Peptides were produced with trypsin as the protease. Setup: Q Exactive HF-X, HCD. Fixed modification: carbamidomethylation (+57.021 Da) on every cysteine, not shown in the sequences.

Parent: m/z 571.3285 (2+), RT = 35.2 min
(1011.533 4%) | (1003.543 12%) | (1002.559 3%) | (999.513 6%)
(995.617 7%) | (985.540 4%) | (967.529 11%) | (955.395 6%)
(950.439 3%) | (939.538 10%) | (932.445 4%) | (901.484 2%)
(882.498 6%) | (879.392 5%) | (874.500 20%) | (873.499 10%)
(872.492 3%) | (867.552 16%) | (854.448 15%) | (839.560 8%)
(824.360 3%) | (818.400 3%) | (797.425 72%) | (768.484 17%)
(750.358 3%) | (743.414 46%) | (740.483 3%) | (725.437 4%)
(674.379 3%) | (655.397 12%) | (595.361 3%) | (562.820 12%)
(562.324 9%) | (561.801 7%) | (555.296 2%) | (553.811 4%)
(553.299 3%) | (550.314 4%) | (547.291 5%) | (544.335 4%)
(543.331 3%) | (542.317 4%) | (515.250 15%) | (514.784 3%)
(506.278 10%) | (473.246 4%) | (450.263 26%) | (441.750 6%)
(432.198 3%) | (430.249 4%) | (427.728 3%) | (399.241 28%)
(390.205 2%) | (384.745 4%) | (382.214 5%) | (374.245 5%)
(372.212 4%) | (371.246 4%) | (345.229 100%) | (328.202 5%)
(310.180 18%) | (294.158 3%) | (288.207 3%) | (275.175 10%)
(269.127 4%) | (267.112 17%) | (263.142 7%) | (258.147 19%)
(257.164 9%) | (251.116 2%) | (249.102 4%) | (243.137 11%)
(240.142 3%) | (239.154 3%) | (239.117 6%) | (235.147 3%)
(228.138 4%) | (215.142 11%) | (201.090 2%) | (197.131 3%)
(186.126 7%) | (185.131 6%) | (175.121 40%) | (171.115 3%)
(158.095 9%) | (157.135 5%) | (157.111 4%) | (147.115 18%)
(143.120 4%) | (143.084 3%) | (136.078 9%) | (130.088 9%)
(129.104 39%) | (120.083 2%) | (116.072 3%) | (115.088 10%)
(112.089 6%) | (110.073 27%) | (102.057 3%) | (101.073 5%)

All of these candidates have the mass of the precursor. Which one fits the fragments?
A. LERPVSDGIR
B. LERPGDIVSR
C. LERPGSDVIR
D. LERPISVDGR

The answer is A. b and y ions matched to peaks: 15 for A, 9 for B, 12 for C and 8 for D.

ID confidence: 99%
Fragment ions: 102.057 [imm. E], 112.089 [imm. R-17], 143.120 [internal-GI-28], 157.111 [y_1-18], 158.095 [y_1-17], 171.115 [internal-GI], 175.121 [y_1], 197.131 [internal-PV], 215.142 [a_2], 243.137 [b_2], 288.207 [y_2], 328.202 [y_3-17], 345.229 [y_3], 371.246 [a_3], 372.212 [y_7(2+)], 382.214 [b_3-17], 399.241 [b_3], 427.728 [b_8(2+)], 441.750 [y_8-17(2+)], 450.263 [y_8(2+)], 514.784 [y_9(2+)], 547.291 [y_5], 562.324 [parent-18(2+)], 595.361 [b_5], 743.414 [y_7], 797.425 [b_7], 854.448 [b_8], 882.498 [y_8-17], 939.538 [a_9], 967.529 [b_9], 1011.533 [y_9-17]